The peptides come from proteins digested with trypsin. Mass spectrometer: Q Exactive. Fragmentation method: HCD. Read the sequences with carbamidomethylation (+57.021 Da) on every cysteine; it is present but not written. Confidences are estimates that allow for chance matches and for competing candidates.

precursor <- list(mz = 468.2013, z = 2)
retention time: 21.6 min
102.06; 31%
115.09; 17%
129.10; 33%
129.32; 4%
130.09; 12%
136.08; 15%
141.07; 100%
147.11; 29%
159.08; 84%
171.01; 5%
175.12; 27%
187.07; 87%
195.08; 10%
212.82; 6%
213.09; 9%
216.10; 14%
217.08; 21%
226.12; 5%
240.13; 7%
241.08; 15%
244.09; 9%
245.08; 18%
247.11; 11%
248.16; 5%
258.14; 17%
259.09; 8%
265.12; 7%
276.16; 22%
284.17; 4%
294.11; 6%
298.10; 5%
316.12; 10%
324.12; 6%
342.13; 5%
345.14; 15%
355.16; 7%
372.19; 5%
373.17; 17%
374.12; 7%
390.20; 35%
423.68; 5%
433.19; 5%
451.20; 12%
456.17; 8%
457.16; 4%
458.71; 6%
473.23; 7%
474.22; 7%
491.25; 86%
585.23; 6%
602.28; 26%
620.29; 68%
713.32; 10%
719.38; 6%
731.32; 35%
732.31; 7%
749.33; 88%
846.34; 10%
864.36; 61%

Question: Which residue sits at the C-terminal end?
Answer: Lysine, i.e. K.

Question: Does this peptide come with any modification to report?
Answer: No reportable modification.

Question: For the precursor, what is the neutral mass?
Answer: In daltons, 934.388, from (m/z − 1.00728) × 2.

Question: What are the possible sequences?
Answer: ADEETNEK
Confidence in the match: almost certain, 99%
Competing matches: none in contention

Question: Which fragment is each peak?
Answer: 102.06 (E immonium) | 129.10 (y1-H2O) | 130.09 (y1-NH3) | 147.11 (y1) | 159.08 (a2) | 187.07 (b2) | 216.10 (int TN) | 217.08 (int DE-CO) | 241.08 (int EE-H2O) | 244.09 (int NE) | 245.08 (int DE) | 258.14 (y2-H2O) | 259.09 (int EE) | 276.16 (y2) | 298.10 (b3-H2O) | 316.12 (b3) | 345.14 (int ETN) | 372.19 (y3-H2O) | 373.17 (y3-NH3) | 374.12 (int DEE) | 390.20 (y3) | 423.68 (y7-H2O²⁺) | 473.23 (y4-H2O) | 474.22 (y4-NH3) | 491.25 (y4) | 602.28 (y5-H2O) | 620.29 (y5) | 731.32 (y6-H2O) | 732.31 (y6-NH3) | 749.33 (y6) | 846.34 (y7-H2O) | 864.36 (y7)

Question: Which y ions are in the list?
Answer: y1, y2, y3, y4, y5, y6 and y7.

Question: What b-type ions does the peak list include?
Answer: b2 and b3.

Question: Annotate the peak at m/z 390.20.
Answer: You are looking at y3 at m/z 390.20, which corresponds to the last 3 residues (NEK), charge 1+.